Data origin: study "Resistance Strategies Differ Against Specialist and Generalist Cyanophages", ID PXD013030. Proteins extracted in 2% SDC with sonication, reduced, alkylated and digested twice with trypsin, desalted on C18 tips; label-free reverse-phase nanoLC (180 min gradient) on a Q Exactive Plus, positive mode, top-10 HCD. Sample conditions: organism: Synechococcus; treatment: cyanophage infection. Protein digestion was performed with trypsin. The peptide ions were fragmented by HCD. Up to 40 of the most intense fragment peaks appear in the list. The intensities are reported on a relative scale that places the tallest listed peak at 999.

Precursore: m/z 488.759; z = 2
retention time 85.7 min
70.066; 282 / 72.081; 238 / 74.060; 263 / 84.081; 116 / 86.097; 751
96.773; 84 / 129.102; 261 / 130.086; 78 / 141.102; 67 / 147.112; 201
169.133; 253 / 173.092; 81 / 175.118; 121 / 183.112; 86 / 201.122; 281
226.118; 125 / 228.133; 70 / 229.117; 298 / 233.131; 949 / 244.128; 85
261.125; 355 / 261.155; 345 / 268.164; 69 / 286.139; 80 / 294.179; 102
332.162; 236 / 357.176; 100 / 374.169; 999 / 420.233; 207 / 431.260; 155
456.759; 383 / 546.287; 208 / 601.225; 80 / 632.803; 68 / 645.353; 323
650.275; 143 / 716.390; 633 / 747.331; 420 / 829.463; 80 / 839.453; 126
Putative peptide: M[+15.9949]LAVDAVNK, probability 99%
Modified residues: oxidation on M1
Elemental formula: C41H73N11O14S
Calculated monoisotopic mass: 975.5059 Da
Intensity explained: 57%
Bond coverage: 6 of 8
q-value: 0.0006
Precursor neutral mass: 975.503 Da
Fragment assignments: a2 233.131, imm(L/I) 86.097, y7 716.390, precursor-64(2+) 456.759, b2 261.125, y2 261.155, y6 645.353, y1-18 129.102, imm(V) 72.081, b3 332.162, y5 546.287, y1 147.112, y4 431.260, imm(K-17) 84.081, int. AVDA 357.176, y2-17 244.128, int. AVD 286.139, y1-17 130.086, b3-64 268.164